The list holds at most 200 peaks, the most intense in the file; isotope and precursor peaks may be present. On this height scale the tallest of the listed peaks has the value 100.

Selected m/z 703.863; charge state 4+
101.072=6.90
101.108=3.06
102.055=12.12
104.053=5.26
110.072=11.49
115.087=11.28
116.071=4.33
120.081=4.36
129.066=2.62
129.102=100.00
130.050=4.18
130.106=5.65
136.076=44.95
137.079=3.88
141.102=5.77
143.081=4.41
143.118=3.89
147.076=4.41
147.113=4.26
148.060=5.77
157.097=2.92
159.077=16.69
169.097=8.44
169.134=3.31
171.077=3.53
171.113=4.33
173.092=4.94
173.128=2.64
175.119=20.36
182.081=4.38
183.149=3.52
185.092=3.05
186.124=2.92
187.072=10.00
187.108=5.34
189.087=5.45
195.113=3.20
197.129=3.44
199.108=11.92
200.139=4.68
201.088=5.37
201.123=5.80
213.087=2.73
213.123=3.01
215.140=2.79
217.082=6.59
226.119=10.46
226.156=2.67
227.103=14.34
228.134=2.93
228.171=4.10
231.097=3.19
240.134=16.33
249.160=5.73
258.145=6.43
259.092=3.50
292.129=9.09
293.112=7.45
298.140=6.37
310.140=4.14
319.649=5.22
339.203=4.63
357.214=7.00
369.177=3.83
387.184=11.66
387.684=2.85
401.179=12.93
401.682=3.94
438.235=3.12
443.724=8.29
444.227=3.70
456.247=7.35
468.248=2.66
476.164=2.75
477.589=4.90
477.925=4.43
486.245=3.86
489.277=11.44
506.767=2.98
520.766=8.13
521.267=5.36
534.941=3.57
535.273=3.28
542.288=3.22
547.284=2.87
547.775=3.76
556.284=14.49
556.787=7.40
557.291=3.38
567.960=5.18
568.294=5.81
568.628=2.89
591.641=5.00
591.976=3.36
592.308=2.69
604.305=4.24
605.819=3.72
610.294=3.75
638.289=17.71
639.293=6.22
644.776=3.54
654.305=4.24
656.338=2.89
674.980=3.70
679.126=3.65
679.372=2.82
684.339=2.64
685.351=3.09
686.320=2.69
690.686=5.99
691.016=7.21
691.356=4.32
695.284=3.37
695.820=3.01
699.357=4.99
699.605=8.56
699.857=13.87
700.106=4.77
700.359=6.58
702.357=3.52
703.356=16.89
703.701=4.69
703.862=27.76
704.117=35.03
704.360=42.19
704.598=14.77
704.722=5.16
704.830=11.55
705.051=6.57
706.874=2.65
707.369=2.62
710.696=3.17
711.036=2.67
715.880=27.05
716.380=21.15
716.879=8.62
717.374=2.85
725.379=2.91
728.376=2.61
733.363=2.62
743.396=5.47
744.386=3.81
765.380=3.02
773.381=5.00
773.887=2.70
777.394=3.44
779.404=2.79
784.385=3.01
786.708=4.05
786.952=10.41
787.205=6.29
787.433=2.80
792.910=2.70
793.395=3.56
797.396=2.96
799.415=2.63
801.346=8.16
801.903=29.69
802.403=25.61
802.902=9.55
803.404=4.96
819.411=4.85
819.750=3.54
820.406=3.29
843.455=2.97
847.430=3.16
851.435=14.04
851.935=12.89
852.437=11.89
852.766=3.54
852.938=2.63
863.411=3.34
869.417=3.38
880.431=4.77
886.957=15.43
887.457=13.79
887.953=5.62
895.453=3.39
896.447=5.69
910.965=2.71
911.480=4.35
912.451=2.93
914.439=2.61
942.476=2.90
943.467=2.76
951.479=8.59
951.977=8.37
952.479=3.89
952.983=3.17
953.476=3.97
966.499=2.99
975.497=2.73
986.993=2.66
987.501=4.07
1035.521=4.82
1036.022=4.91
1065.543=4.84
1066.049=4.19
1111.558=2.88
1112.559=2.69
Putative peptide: KEVKEEPAEAVGDWRKNIEDKADR, probability 0.99
Formula: C120H194N36O42
Theoretical neutral mass: 2811.4151 Da
Backbone bonds with an ion: 14 of 23
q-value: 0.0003
Observed mass: 2811.423 Da
Stretches of unproven order: K4-E6, G12-D13, W14-N17, I18-E19, K21-D23
Marked peaks: a1 at 101.108 | E immonium at 102.055 | y1 at 175.119 | internal AVG at 228.134 | b2-H2O at 240.134 | b2 at 258.145 | internal EPA at 298.140 | b3-H2O at 339.203 | b3 at 357.214 | internal PAEA at 369.177 | b8^2+ at 456.247 | internal PAEAV at 468.248 | y11^3+ at 477.589 | y11^3+ iso1 at 477.925 | y4 at 489.277 | b9^2+ at 520.766 | b9^2+ iso1 at 521.267 | y13^3+ at 534.941 | y13^3+ iso1 at 535.273 | b10-H2O^2+ at 547.284 | b10-NH3^2+ at 547.775 | b10^2+ at 556.284 | b10^2+ iso1 at 556.787 | b10^2+ iso2 at 557.291 | y14^3+ at 567.960 | y14^3+ iso1 at 568.294 | y14^3+ iso2 at 568.628 | y15^3+ at 591.641 | y15^3+ iso1 at 591.976 | y15^3+ iso2 at 592.308 | y5 at 604.305 | b11^2+ at 605.819 | b17^3+ at 656.338 | y18^3+ at 690.686 | y18^3+ iso1 at 691.016 | y18^3+ iso2 at 691.356 | precursor-H2O^4+ at 699.357 | precursor-NH3^4+ at 699.605 | precursor-NH3^4+ iso1 at 699.857 | precursor-NH3^4+ iso2 at 700.106 | precursor-NH3^4+ iso3 at 700.359 | precursor^4+ at 703.862 | precursor^4+ iso1 at 704.117 | y11-H2O^2+ at 706.874 | y11-H2O^2+ iso1 at 707.369 | y11^2+ at 715.880 | y11^2+ iso1 at 716.380 | y11^2+ iso2 at 716.879 | b6-H2O at 725.379 | b6 at 743.396 | y13-NH3^2+ at 793.395 | y13^2+ at 801.903 | y13^2+ iso1 at 802.403 | y13^2+ iso2 at 802.902 | y13^2+ iso3 at 803.404 | y21^3+ at 819.411 | y21^3+ iso1 at 819.750 | y14^2+ at 851.435 | y14^2+ iso1 at 851.935 | y14^2+ iso2 at 852.437 | y14^2+ iso3 at 852.938 | y15^2+ at 886.957 | y15^2+ iso1 at 887.457 | y15^2+ iso2 at 887.953 | y23^3+ at 895.453 | b8 at 911.480 | y8-H2O at 942.476 | y16^2+ at 951.479 | y16^2+ iso1 at 951.977 | y16^2+ iso2 at 952.479 | y16^2+ iso3 at 952.983 | b17-NH3^2+ at 975.497 | y17^2+ at 986.993 | y17^2+ iso1 at 987.501 | y18^2+ at 1035.521 | y18^2+ iso1 at 1036.022 | b10 at 1111.558 | b10 iso1 at 1112.559

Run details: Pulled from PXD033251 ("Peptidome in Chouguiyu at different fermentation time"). Origin (species): Siniperca chuatsi. Fish homogenised in 0.01 M HCl, ethanol precipitation of protein, desalting, lyophilisation, Oasis HLB and MCX cleanup; Easy-nLC 1200 C18 90 min gradient, Q Exactive HF-X positive mode, m/z 350-1500, data-dependent top-20 MS/MS. Sample conditions: material: fermented fish (Chouguiyu); treatment: spontaneous fermentation; time: 8 days fermentation; extract: peptide extract (0.01 M HCl, ethanol deproteinised). These peptides were analyzed without prior protease digestion. Acquired with HCD fragmentation.